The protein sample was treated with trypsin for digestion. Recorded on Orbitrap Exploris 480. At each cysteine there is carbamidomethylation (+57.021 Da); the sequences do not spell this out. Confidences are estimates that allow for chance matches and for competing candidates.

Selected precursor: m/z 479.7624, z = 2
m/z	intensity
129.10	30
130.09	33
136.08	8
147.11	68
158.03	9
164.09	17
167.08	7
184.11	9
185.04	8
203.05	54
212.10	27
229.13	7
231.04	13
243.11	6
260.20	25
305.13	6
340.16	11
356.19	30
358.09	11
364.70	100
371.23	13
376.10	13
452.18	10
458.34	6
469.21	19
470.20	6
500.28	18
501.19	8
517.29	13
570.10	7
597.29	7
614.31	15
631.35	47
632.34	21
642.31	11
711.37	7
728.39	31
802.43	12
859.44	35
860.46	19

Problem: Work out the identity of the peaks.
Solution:
mz,ion
147.11,y1
859.44,y8
130.09,y1-NH3
129.10,a2
802.43,y7
501.19,b5
458.34,y4

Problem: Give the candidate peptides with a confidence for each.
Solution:
- VGDNDVLVK [high]

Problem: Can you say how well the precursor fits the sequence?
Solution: The computed m/z is 479.7638; the error is therefore -3.0 ppm.

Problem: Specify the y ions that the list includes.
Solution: y1, y4, y7 and y8.

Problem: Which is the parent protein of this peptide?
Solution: DNA, SC023 (AO090023000745, Q2UGR4, Aspergillus oryzae), residues 31 to 39.

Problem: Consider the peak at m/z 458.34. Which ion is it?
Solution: That peak, m/z 458.34, is y4: the last 4 residues (VLVK), charge 1+.